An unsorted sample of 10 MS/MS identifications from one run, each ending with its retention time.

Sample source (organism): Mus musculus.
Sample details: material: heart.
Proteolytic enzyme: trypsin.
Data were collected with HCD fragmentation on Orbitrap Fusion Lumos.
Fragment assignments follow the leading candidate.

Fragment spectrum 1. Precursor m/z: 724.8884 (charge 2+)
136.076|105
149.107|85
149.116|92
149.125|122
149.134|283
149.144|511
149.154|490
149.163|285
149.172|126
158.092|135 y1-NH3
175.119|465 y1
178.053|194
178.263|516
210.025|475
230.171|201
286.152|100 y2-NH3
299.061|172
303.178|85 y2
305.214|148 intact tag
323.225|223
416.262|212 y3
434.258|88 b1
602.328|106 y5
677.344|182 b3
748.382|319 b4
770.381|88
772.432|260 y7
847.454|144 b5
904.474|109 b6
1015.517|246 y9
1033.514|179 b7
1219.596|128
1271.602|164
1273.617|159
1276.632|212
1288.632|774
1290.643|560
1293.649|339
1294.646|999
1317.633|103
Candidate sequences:
1) (+304.21)-ENEAVGELQR (99%)
tR = 26.3 min

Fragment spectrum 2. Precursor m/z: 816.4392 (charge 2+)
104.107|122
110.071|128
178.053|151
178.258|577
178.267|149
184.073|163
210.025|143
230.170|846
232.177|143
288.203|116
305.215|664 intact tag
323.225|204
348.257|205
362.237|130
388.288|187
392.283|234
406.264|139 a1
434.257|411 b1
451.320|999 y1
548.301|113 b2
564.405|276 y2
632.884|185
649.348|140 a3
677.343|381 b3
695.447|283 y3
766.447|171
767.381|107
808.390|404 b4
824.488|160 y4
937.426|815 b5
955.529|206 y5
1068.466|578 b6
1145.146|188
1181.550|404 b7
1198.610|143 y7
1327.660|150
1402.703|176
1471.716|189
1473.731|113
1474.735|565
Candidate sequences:
1) (+304.21)-ENEMEMIK(+304.21) (99%)
tR = 52.3 min

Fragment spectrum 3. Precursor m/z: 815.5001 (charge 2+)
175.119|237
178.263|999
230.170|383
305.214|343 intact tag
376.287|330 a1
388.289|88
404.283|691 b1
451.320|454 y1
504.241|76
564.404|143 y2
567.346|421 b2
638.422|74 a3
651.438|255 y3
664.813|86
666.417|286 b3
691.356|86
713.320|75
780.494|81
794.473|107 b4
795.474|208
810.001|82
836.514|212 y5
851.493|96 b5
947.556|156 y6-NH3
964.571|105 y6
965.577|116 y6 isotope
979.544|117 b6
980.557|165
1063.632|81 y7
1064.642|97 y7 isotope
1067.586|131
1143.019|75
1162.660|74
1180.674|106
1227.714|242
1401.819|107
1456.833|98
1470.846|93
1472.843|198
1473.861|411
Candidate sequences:
1) (+304.21)-VYVQGQSLK(+304.21) (99%)
tR = 47.4 min

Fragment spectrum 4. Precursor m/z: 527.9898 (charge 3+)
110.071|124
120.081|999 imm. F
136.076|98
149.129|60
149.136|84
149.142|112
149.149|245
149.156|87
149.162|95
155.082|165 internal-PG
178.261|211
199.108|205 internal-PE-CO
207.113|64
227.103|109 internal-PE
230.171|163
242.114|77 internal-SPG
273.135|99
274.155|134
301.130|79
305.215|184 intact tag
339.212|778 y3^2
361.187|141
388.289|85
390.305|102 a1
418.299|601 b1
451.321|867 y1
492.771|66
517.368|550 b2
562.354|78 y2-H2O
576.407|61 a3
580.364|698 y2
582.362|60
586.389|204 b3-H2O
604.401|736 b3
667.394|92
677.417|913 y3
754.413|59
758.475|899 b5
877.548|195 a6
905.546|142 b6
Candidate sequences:
1) (+304.21)-LVSPGFPEK(+304.21) (99%)
tR = 62.8 min

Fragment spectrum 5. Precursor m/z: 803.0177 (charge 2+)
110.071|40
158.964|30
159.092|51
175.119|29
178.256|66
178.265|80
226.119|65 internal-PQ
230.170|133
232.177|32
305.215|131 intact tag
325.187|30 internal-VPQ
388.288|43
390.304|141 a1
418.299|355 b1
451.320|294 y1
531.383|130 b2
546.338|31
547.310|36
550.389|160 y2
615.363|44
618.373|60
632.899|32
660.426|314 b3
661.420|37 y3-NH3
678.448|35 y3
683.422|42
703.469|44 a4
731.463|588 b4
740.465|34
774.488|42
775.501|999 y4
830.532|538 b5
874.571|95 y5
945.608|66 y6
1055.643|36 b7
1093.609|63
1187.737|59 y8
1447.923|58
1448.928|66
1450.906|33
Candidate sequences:
1) (+304.21)-ILEAVPQVK(+304.21) (99%)
tR = 71.4 min

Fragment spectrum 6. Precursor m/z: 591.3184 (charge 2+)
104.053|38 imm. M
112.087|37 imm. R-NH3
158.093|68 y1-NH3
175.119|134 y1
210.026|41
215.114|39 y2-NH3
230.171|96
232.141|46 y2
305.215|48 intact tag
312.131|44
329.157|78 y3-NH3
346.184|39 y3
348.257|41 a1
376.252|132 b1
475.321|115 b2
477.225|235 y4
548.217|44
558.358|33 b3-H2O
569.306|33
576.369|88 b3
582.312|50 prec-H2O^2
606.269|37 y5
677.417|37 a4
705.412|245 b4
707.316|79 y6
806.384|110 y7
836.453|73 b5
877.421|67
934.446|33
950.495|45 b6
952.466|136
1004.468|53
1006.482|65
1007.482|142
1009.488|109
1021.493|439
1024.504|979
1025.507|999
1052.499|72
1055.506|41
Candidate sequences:
1) (+304.21)-AVTEMNGR (99%)
tR = 19.2 min

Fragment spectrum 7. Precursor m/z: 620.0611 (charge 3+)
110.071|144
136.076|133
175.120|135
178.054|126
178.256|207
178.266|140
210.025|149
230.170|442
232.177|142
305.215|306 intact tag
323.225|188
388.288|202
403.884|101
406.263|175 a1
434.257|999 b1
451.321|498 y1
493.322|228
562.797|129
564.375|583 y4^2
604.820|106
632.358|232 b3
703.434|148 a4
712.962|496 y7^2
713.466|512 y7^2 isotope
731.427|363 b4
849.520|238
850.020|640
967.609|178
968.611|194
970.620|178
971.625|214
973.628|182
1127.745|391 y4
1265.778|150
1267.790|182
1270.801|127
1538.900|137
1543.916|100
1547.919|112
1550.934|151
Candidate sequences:
1) (+304.21)-EPTVPFK(+304.21)K(+304.21) (98%)
tR = 51.0 min

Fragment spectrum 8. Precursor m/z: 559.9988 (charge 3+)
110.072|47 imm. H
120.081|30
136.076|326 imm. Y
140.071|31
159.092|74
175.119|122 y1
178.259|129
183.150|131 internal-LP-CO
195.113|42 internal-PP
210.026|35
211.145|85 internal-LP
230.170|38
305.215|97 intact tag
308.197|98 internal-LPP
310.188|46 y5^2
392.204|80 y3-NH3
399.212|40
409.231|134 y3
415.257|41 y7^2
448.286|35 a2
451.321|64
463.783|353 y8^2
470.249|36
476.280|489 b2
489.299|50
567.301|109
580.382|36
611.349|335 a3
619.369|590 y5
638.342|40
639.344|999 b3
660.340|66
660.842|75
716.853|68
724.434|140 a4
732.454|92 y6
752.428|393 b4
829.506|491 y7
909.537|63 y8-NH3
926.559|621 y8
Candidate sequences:
1) (+304.21)-GNYLPPLPLPHR (99%)
tR = 66.9 min

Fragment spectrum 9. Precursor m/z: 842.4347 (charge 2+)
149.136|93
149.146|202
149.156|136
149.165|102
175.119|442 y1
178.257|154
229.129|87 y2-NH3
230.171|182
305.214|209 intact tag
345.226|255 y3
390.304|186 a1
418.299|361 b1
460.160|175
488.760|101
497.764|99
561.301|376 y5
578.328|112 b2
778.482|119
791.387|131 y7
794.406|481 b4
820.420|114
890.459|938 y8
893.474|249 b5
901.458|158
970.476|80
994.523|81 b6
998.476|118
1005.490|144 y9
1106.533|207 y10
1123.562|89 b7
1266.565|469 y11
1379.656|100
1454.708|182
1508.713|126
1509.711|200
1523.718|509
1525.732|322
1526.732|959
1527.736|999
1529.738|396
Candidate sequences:
1) (+304.21)-LC(+57.02)TDVTESEVAR (99%)
tR = 42.2 min

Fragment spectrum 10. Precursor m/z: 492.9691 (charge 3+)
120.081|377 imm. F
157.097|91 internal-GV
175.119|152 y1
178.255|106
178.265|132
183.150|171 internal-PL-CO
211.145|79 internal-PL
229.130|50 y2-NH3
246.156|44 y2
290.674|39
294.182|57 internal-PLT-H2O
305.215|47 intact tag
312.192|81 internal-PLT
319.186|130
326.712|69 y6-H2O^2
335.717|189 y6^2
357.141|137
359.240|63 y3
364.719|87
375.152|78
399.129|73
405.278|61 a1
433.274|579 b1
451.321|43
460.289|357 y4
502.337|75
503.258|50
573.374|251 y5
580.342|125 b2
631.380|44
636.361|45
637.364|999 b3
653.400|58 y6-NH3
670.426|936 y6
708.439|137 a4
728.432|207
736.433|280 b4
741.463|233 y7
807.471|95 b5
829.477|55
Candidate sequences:
1) (+304.21)-QFGVAPLTIAR (99%)
tR = 66.9 min